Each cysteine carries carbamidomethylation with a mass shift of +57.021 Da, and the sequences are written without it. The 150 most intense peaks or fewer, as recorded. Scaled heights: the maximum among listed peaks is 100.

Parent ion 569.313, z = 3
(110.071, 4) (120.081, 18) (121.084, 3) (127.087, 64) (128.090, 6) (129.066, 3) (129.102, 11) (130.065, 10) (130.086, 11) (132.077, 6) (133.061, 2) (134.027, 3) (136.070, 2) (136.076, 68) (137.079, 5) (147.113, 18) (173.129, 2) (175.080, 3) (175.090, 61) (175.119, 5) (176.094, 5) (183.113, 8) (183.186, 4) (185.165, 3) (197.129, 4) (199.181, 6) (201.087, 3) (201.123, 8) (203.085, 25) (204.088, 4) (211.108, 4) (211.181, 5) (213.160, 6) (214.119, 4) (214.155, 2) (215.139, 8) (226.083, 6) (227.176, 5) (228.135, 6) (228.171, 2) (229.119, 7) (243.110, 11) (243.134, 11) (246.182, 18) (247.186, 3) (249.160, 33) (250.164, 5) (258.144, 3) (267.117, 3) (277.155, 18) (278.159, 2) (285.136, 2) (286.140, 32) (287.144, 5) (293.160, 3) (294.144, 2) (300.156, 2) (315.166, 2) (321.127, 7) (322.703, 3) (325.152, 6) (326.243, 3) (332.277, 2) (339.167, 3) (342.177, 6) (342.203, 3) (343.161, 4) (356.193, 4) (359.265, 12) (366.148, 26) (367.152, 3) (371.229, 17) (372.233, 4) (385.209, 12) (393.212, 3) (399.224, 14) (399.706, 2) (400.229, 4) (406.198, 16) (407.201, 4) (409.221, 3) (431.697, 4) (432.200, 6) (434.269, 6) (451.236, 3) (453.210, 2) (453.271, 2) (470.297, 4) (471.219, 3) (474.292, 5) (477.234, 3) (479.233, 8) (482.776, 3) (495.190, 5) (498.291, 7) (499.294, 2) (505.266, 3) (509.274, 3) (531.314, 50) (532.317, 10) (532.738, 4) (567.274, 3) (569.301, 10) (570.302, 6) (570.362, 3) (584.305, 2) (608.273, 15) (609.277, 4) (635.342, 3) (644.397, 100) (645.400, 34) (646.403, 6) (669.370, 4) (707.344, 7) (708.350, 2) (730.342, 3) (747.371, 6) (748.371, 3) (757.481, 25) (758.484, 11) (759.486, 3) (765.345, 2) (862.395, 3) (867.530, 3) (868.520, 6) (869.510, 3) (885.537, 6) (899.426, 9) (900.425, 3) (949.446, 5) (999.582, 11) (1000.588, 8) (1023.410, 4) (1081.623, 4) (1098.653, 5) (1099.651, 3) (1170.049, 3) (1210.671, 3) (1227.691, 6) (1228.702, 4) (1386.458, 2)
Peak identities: {"147.113": "y_1+ +K", "246.182": "y_2+ +V", "359.265": "y_3+ +I", "474.292": "y_4+ +D", "531.314": "y_5+ +G", "644.397": "y_6+ +L", "322.703": "y_6++", "757.481": "y_7+ +I", "885.537": "y_8+ +Q", "999.582": "y_9+ +N", "1098.653": "y_10+ +V", "1227.691": "y_11+ +E", "203.085": "b_2+ +AM", "366.148": "b_3+ +Y", "479.233": "b_4+ +I", "608.273": "b_5+ +E", "707.344": "b_6+ +V", "949.446": "b_8+ +NQ", "129.102": "y_1-H2O+", "130.086": "y_1-NH3+", "228.171": "y_2-H2O+", "867.530": "y_8-H2O+", "868.520": "y_8-NH3+", "434.269": "y_8-H2O++", "1081.623": "y_10-NH3+", "1210.671": "y_11-NH3+", "175.090": "a_2+", "451.236": "a_4+", "185.165": "internal IV-CO", "199.181": "internal IL-CO", "201.123": "internal EV-CO", "211.108": "internal EV-H2O", "213.160": "internal IV", "214.119": "internal VN", "215.139": "internal IE-CO", "227.176": "internal IL", "229.119": "internal EV", "243.110": "internal NQ", "243.134": "internal IE", "249.160": "internal YI-CO", "277.155": "internal YI", "286.140": "internal LGD", "325.152": "internal EVN-H2O", "342.177": "internal VNQ", "342.203": "internal IEV", "343.161": "internal EVN", "356.193": "internal NQI", "385.209": "internal GDIV", "399.224": "internal ILGD", "406.198": "internal YIE", "471.219": "internal EVNQ", "505.266": "internal YIEV", "136.076": "imm Y", "137.079": "imm Y isotope", "176.094": "a_2+ isotope", "204.088": "b_2+ isotope", "247.186": "y_2+ isotope", "250.164": "internal YI-CO isotope", "278.159": "internal YI isotope", "287.144": "internal LGD isotope", "367.152": "b_3+ isotope", "400.229": "internal ILGD isotope", "407.201": "internal YIE isotope", "532.317": "y_5+ isotope", "609.277": "b_5+ isotope", "645.400": "y_6+ isotope", "646.403": "y_6+ 2nd isotope", "708.350": "b_6+ isotope", "758.484": "y_7+ isotope", "759.486": "y_7+ 2nd isotope", "1000.588": "y_9+ isotope", "1099.651": "y_10+ isotope", "1228.702": "y_11+ isotope"}
Suggested sequence: AMYIEVNQILGDIVK (99%)
Modifications: none; Elemental formula: C77H128N18O23S; Monoisotopic mass: 1704.9120 Da; Matched intensity: 72%; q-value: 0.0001; From protein: Pyruvate carboxylase (GQ588_04750, A0A857DFD8); Protein positions: 856-870; Organism: Dehalobacter restrictus; Observed mass: 1704.917 Da; Order not fixed by the main ion series: A1-M2

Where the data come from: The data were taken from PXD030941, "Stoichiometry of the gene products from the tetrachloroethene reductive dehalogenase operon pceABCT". The specimen is from Dehalobacter restrictus. enzyme=trypsin. The spectra come from Orbitrap Exploris 480, and fragmentation was by HCD.